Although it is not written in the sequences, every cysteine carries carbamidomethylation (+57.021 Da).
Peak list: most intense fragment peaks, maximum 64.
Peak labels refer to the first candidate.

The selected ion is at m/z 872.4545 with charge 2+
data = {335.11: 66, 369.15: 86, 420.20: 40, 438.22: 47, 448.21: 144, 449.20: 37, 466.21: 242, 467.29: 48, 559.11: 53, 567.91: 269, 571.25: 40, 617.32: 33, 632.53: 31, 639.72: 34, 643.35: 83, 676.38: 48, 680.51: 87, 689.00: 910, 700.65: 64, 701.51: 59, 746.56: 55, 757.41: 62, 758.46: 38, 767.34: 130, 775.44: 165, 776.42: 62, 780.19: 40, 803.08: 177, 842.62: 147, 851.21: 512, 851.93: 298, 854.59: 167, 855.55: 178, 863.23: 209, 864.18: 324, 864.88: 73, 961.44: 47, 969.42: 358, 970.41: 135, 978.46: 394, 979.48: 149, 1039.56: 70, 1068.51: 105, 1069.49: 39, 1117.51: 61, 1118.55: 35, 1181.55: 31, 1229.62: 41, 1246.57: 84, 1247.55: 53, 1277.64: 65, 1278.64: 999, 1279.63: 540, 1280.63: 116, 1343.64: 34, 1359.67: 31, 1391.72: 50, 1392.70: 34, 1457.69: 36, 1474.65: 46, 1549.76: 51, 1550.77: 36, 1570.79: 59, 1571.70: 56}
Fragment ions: 335.11: b(4)-H2O; 438.22: a(5); 448.21: b(5)-H2O; 466.21: b(5); 467.29: b(5) iso1; 571.25: y(4); 639.72: y(11)²⁺; 676.38: b(7); 757.41: b(8)-H2O; 758.46: b(8)-H2O iso1; 775.44: b(8); 776.42: b(8) iso1; 854.59: b(9)-H2O; 863.23: precursor-H2O²⁺; 969.42: y(8); 970.41: y(8) iso1; 1068.51: y(9); 1069.49: y(9) iso1; 1181.55: y(10); 1278.64: y(11); 1279.63: y(11) iso1; 1391.72: y(12); 1392.70: y(12) iso1; 1549.76: y(14); 1550.77: y(14) iso1
Hits: {"HGGTIPIVPTAEFQDR[Label:13C(6)]": "probable"}
PTMs: a heavy SILAC label on R16
Elemental formula: C71[13C]6H120N22O24
Calculated mass: 1742.9047 Da
Precursor mass error: -5.9 ppm
Intensity explained: 43%
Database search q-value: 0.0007
Species: Homo sapiens
Neutral mass: 1742.894 Da
Stretches of unproven order: H1-G2, G3-T4, P9-E12, F13-R16

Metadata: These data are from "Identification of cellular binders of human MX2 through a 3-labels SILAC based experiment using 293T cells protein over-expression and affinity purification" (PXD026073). The sample under study is from Homo sapiens. Sample conditions: strain: 293T; material: cell lysate; extract: streptavidin affinity purification. The digestion used trypsin. Acquisition was done on LTQ Orbitrap Velos. Fragment tolerance: 0.5 m/z.